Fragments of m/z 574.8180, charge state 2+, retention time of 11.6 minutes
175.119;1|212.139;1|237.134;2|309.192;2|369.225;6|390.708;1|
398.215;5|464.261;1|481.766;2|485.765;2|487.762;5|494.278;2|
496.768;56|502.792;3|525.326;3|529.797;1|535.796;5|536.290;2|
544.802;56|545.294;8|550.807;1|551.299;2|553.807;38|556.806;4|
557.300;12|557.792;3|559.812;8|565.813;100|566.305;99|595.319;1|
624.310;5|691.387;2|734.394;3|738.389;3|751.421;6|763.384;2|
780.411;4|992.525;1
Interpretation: GSPRPERPPR (confidence 99%)
Mods: none
Elemental formula: C48H81N19O14
Monoisotopic mass: 1147.6210 Da
Precursor mass error: +0.4 ppm
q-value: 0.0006
Protein: RNA-binding protein cp31b (KIW84_041942, A0A9D4XD05)
Protein's organism: Pisum sativum
Measured neutral mass: 1147.621 Da
Stretches of unproven order: G1-S2, P3-R4, P5-E6
Fragment ions:
175.119;1 (y1)|212.139;1 (?)|237.134;2 (?)|309.192;2 (?)|369.225;6 (y3)|390.708;1 (b7++)|
398.215;5 (b4)|464.261;1 (?)|481.766;2 (?)|485.765;2 (?)|487.762;5 (b9++)|494.278;2 (y8-NH3++)|
496.768;56 (?)|502.792;3 (y8++)|525.326;3 (y4)|529.797;1 (?)|535.796;5 (?)|536.290;2 (?)|
544.802;56 (?)|545.294;8 (?)|550.807;1 (?)|551.299;2 (?)|553.807;38 (?)|556.806;4 (?)|
557.300;12 (?)|557.792;3 (?)|559.812;8 (?)|565.813;100 (parent-H2O++)|566.305;99 (parent-NH3++)|595.319;1 (?)|
624.310;5 (b6)|691.387;2 (?)|734.394;3 (y6-NH3)|738.389;3 (?)|751.421;6 (y6)|763.384;2 (b7-NH3)|
780.411;4 (b7)|992.525;1 (?)

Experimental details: Derived from Lathyrus oleraceus. Experimental condition: material: chloroplast membrane fraction; extract: sucrose gradient membrane fraction, in-gel tryptic digest. Proteins were digested with trypsin. The peptides were measured on Orbitrap Eclipse.